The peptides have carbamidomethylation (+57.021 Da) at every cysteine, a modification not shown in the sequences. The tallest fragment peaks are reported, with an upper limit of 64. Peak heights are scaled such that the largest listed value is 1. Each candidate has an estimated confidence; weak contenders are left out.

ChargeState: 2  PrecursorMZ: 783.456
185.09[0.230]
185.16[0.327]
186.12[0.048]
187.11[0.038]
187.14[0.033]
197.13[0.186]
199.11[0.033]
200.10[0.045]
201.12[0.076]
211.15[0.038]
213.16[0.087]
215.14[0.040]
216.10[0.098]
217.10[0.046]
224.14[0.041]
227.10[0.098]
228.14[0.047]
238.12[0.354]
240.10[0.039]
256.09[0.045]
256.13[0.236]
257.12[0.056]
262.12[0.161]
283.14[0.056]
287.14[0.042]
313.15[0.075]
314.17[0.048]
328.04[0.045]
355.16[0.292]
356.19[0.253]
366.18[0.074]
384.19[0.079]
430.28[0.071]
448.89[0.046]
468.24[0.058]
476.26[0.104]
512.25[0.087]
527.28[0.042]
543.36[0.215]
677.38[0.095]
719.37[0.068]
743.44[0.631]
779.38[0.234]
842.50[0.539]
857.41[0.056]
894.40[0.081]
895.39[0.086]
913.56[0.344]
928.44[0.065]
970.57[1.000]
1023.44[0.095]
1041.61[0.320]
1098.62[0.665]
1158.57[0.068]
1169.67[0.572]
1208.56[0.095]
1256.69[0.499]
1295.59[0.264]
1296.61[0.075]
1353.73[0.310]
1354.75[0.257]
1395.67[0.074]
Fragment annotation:
- y4, 430.28
- y5 +L, 543.36
- y7 +AE, 743.44
- y8 +V, 842.50
- y9 +A, 913.56
- y10 +G, 970.57
- y11 +A, 1041.61
- y12 +G, 1098.62
- y13 +A, 1169.67
- y14 +S, 1256.69
- y15 +P, 1353.73
- y15^2+, 677.38
- b2 +VL, 213.16
- a2, 185.16
- internal PS, 185.09
- internal AGA, 200.10
- internal LP, 211.15
- internal SAG, 216.10
- internal GAV, 228.14
- internal PSA-H2O, 238.12
- internal PSA, 256.13
- internal AGAG, 257.12
- internal SAGA, 287.14
- internal PSAG, 313.15
- internal PSAGA, 384.19
Hits:
* VLPSAGAGAVAELAALR - 0.99
Mods: none; Molecular formula: C69H120N20O21; Bonds covered: 11 of 16; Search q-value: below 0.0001; Protein match: Kinesin-like protein (LMXM_22_0560, E9AVN8); Position in protein: 552-568; Neutral mass: 1564.897 Da

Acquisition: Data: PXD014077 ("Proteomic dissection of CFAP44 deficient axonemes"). Sample from Leishmania mexicana MHOM/GT/2001/U1103. Experimental condition: strain: MHOM/GT/2001/U1103 Cas9 T7; material: flagellar skeletons (axonemes) of promastigotes; genotype: parental (Cas9 T7); extract: detergent- and salt-insoluble flagellar skeleton fraction. The digesting enzyme was trypsin. For these measurements the instrument was Q Exactive and fragmentation was done by HCD.